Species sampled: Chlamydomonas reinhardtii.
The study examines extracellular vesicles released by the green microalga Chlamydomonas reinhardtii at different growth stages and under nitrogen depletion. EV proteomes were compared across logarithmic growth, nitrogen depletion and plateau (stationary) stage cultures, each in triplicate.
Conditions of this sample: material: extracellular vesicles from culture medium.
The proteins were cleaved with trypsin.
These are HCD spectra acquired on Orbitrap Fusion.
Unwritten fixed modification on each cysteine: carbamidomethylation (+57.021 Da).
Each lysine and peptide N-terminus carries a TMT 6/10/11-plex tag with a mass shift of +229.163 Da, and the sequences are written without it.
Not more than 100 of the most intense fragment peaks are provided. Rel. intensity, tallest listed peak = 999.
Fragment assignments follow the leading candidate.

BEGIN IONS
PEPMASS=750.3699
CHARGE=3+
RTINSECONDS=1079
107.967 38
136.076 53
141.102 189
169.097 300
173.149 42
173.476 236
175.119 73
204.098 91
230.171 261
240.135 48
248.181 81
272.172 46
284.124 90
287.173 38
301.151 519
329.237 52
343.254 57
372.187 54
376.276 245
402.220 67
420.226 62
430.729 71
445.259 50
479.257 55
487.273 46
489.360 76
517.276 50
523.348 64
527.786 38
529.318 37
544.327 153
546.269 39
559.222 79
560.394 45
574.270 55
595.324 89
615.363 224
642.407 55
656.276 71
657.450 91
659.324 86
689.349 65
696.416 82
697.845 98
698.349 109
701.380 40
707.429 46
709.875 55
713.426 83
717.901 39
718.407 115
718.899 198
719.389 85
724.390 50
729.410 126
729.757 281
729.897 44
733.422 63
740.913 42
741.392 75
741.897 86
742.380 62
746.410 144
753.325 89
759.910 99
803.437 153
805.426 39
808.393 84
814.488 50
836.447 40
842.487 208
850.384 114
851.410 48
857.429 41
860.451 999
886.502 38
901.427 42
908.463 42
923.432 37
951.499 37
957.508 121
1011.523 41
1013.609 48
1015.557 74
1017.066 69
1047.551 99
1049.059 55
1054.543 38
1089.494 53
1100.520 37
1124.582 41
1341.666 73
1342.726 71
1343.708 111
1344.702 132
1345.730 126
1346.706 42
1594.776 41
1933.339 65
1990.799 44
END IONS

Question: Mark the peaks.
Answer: y2 at 204.10; y3 at 301.15; y4 at 372.19; b3 at 445.26; b4 at 544.33; b5 at 615.36; b6 at 746.41; b7 at 803.44; b8 at 860.45; b9 at 957.51; b10 at 1054.54; b15 at 1594.78; y3-NH3 at 284.12; a6 at 718.41; int PAA at 240.14; int PPPQ at 420.23; int PPPPQ at 517.28; int PQAM[Oxidation]D at 559.22; whole tag at 230.17

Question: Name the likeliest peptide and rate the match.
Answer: GSAVAMGGPPPPQAM[Oxidation]DPAAPAN 90%